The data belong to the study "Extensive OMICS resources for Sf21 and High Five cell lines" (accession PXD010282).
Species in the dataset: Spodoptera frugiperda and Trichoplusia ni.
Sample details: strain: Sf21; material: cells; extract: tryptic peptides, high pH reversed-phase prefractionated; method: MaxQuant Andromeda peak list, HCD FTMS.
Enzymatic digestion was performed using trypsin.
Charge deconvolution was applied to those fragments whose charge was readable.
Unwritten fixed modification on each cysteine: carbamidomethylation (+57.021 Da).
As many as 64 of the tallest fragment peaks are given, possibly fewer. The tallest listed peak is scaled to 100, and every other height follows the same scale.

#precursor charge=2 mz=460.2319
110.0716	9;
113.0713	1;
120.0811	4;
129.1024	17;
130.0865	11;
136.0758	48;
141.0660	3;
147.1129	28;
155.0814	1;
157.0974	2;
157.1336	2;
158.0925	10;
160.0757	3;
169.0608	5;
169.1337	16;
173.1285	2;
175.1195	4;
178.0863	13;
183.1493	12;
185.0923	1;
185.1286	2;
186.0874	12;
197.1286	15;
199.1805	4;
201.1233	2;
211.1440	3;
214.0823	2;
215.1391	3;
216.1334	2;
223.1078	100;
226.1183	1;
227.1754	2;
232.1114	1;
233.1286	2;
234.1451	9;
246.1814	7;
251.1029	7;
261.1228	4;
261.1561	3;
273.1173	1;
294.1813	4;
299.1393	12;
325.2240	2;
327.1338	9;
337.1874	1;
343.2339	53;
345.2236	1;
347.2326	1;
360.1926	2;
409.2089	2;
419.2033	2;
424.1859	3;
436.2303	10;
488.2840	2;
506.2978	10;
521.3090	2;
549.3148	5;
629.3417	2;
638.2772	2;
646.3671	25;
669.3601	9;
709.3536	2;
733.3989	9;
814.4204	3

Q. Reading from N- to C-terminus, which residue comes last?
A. It is lysine (K).

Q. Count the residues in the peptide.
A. The peptide has 7 residues.

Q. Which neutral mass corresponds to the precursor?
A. Subtract 1.00728 from the m/z and multiply the result by 2: 918.449 Da.

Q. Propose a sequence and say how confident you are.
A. {"SYYYPVK": "98%"}

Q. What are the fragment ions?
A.
| m/z | ion |
|---|---|
| 129.1024 | y1-H2O |
| 130.0865 | y1-NH3 |
| 136.0758 | immonium Y |
| 147.1129 | y1 |
| 169.1337 | internal PV-CO |
| 197.1286 | internal PV |
| 223.1078 | a2 |
| 233.1286 | internal YP-CO |
| 246.1814 | y2 |
| 251.1029 | b2 |
| 261.1228 | internal YP |
| 299.1393 | internal YY-CO |
| 325.2240 | y3-H2O |
| 327.1338 | internal YY |
| 343.2339 | y3 |
| 360.1926 | internal YPV |
| 424.1859 | internal YYP |
| 488.2840 | y4-H2O |
| 506.2978 | y4 |
| 669.3601 | y5 |

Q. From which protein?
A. Splicing factor 3B subunit 3 (LOC118272436, A0A2H1W0W3, Spodoptera frugiperda), residues 1166 to 1172; number of other genes with the same peptide: 1.